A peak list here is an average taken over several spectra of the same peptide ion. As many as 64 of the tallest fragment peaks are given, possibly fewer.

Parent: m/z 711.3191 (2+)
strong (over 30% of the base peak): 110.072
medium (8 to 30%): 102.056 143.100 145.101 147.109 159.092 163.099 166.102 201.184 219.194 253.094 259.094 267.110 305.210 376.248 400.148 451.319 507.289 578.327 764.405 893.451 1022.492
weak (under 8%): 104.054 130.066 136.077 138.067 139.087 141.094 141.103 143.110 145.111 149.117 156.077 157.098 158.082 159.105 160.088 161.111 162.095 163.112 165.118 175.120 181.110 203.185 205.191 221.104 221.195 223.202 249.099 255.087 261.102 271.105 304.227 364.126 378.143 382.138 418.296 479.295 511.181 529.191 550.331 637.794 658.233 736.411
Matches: {"(itraq8)-AMAWEEHDE": "near certain, 99%"}
Monoisotopic mass: 1420.6236 Da; Share of listed intensity explained: 57%; Residues the ladder does not order: H7-D8
Marked peaks:
immonium E	102.06
immonium M	104.05
immonium H	110.07
immonium W	159.09
EH-18 internal	249.10
HD internal	253.09
EE internal	259.09
EH internal	267.11
cleaved tag	305.21
b1	376.25
y3-18	382.14
y3	400.15
a2	479.30
b2	507.29
y4-18	511.18
y4	529.19
a3	550.33
b3	578.33
b8(2+)	637.79
y5	658.23
a4	736.41
b4	764.41
b5	893.45
b6	1022.49

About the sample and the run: Sample origin: Escherichia coli. Precursor fragmentation: HCD.